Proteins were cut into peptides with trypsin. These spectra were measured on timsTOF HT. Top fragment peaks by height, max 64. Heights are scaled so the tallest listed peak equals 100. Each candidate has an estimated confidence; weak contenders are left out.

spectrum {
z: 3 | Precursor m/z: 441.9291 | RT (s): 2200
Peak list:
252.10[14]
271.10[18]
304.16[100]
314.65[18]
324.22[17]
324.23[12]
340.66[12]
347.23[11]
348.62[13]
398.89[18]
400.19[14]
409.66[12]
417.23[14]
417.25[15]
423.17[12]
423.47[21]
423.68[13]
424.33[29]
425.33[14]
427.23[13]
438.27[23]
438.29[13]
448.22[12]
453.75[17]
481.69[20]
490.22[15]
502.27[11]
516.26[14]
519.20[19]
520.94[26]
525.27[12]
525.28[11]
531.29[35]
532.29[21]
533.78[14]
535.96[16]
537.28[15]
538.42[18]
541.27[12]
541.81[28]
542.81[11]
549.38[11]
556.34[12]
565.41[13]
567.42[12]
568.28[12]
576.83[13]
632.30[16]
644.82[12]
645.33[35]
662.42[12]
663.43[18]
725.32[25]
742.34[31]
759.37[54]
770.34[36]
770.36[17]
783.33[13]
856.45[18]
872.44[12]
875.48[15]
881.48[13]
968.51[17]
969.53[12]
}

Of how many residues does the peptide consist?
Residues: 11.

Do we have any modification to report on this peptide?
Nope.

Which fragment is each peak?
304.16: y2
314.65: y5-NH3^2
417.25: y3
438.27: internal PLLN
531.29: y4
541.81: y9^2
565.41: b5
645.33: y5
662.42: b6-NH3
742.34: y6-NH3
759.37: y6
968.51: y8-NH3

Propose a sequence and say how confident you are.
KIPLLNNNIER 99%

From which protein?
Uncharacterized protein (NEF87_004556, A0ABY6I0C3), residues 168 to 178.